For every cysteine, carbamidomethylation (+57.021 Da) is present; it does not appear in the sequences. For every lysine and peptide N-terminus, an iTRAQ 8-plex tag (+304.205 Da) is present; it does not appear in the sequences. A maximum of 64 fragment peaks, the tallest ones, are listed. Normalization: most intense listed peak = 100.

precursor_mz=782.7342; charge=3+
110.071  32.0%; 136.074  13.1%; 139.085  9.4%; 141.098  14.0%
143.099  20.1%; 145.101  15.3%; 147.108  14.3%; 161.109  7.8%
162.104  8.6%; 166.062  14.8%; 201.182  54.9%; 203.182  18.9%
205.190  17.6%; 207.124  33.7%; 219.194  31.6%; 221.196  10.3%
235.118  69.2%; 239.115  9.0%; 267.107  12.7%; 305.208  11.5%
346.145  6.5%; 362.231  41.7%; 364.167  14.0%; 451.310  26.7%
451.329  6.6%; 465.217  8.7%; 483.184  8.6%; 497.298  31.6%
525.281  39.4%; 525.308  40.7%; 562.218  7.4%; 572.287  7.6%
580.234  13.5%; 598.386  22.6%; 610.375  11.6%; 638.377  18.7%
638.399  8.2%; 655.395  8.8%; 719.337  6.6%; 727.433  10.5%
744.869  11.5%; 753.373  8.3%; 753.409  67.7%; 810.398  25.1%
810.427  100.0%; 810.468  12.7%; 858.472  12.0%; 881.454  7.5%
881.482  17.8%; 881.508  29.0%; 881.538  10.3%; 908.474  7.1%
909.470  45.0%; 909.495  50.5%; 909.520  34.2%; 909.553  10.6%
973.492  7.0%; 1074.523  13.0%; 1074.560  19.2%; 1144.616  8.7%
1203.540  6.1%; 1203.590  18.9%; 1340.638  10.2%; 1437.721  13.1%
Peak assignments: 110.07 imm H | 136.07 imm Y | 207.12 int. PH-CO | 235.12 int. PH | 239.12 int. HE-CO | 267.11 int. HE | 362.23 b1 | 451.31 y1 | 483.18 int. HETD | 497.30 a2 | 580.23 int. PHETD | 598.39 y2 | 610.38 a3 | 638.38 b3 | 727.43 y3 | 744.87 b11^2 | 753.41 b4 | 810.40 b12^2 | 810.43 b5 | 858.47 y4 | 881.51 a6 | 909.50 b6 | 973.49 y5 | 1074.56 y6 | 1203.59 y7 | 1340.64 y8 | 1437.72 y9
Candidates, best first:
1. GYIDGVPHETDMEFK: 99%
Mods: only the fixed ones; Molecular formula: C91[13C]14H160N24[15N]2O32S; Calculated monoisotopic mass: 2345.1823 Da; Mass error: -0.7 ppm; Cleavages seen: 13 of 14; Taxon: Arachis hypogaea; Precursor neutral mass: 2345.181 Da

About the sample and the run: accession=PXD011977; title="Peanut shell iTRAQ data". Species: Arachis hypogaea. Sample details: run type: fraction series; material: shell; extract: high-pH reversed-phase peptide fraction; itraq channels: mixed treatment conditions. Digestion: trypsin. The data come from TripleTOF 5600.